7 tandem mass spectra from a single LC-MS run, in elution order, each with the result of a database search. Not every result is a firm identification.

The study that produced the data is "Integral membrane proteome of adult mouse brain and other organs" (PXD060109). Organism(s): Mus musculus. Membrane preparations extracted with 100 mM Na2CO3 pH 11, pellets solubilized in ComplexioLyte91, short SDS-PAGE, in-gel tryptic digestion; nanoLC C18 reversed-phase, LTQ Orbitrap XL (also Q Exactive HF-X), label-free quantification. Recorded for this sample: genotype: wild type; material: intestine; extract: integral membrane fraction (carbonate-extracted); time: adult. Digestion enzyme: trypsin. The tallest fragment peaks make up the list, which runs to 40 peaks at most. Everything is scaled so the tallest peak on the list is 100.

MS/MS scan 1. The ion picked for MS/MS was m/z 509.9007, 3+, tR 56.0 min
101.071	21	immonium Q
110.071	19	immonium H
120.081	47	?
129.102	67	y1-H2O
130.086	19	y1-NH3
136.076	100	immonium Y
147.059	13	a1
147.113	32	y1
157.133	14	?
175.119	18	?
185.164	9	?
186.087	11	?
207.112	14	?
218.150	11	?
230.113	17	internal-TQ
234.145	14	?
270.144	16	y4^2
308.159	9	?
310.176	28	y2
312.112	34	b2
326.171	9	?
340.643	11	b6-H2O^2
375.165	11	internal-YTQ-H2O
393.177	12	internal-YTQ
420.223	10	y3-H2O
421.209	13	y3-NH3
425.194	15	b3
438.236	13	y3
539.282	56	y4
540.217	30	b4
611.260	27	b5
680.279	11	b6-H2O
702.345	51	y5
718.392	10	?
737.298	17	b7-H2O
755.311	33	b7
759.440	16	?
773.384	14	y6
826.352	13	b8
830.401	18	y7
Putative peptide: C(pam)HLDASGAYTQYK
Confidence: moderate, 75%
Lower-ranked matches: something else - very low, 25%

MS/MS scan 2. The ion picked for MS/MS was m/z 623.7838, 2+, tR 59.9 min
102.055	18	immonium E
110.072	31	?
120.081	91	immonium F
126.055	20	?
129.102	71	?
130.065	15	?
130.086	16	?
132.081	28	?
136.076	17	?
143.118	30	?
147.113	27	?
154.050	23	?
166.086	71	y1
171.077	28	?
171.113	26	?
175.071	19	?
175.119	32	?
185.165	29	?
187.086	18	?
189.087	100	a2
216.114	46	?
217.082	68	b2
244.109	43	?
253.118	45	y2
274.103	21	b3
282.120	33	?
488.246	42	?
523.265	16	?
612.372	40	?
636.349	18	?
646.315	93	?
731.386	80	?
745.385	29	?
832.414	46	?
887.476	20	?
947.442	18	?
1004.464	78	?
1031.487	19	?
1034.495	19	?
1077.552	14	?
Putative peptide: SEGEFKQTSSF
Confidence: low, 50%
Lower-ranked matches: something else - low, 50%

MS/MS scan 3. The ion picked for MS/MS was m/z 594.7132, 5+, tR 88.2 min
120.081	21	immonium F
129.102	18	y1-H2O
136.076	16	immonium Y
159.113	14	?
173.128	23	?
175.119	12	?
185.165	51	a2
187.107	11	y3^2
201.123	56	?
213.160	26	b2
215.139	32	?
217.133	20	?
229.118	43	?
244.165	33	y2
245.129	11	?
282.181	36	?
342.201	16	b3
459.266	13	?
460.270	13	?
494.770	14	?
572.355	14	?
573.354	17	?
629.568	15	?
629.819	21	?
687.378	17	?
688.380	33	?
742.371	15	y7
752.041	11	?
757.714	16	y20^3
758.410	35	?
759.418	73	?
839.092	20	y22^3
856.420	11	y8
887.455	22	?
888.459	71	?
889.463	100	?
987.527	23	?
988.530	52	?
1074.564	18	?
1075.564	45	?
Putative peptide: IVEIPFN(deam)STNKYQLSIHKNPNASEPK
Confidence: very low, 35%
Lower-ranked matches: IVEIPFNSTN(deam)KYQLSIHKNPNASEPK - very low, 30%; IVEIPFNSTNKYQ(deam)LSIHKNPNASEPK - very low, 10%; something else - very low, 25%
Localization is not certain.

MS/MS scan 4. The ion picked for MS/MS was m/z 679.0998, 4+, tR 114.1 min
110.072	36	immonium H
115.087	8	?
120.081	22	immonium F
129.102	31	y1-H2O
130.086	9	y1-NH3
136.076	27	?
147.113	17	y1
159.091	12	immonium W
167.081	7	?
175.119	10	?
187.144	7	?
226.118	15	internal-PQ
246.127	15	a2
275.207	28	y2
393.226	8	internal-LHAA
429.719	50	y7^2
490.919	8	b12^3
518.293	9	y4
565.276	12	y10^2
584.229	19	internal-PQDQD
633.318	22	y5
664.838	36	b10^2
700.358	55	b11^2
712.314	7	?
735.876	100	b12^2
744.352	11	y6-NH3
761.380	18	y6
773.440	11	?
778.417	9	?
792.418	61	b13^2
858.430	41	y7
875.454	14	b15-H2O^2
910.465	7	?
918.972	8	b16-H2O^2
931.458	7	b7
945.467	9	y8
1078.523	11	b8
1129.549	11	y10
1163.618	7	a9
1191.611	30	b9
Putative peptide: C(cam)LWRPAFFLHAALPSSPQDQDKK as its M+1 isotope
Confidence: very high, 99%

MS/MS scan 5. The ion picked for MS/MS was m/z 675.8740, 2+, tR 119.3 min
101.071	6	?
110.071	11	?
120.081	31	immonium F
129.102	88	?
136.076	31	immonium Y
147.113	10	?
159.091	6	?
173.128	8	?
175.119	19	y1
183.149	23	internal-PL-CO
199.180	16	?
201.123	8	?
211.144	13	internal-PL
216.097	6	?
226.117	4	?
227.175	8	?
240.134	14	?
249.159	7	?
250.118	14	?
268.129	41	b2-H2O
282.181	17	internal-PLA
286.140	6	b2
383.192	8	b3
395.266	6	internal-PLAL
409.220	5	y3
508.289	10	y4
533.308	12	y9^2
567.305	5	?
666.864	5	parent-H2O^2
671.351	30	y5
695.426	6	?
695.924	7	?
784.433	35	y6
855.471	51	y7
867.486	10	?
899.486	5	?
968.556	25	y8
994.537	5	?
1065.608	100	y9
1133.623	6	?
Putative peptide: (fo)-EKPLALYVFSR
Confidence: moderate, 80%
Lower-ranked matches: EK(fo)PLALYVFSR - very low, 10%
Localization is not certain.

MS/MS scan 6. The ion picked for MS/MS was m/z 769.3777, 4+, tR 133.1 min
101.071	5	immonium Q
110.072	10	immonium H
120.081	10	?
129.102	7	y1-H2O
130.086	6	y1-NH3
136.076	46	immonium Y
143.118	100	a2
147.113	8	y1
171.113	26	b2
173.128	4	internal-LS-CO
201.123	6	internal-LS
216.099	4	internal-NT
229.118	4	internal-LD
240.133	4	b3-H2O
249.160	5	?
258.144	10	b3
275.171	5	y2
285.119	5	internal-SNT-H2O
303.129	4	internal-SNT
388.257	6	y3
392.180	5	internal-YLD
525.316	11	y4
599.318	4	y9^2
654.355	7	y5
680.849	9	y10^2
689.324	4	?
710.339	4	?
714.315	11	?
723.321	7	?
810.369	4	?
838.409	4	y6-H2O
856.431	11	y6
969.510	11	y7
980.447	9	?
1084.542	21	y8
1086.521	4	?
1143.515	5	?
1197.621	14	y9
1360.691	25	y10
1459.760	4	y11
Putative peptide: GLSSYLHTYQYSNTVYLDLW(ox)EHLQK
Confidence: moderate, 75%
Lower-ranked matches: something else - very low, 25%

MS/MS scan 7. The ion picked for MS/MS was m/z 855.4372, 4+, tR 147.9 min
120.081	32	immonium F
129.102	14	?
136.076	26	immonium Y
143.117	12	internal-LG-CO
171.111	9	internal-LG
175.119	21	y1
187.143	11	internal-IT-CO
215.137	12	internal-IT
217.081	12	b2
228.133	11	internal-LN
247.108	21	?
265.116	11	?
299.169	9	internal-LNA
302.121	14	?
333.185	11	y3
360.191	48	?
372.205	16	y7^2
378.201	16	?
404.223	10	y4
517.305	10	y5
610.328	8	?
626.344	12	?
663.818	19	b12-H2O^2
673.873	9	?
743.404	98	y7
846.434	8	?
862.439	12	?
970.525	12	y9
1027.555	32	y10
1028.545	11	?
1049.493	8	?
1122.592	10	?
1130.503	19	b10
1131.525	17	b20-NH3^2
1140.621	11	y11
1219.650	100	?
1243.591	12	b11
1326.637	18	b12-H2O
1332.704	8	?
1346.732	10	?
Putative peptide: SELNAYSHEVITILGEIDFM(ox)LGNLPELASAR
Confidence: high, 90%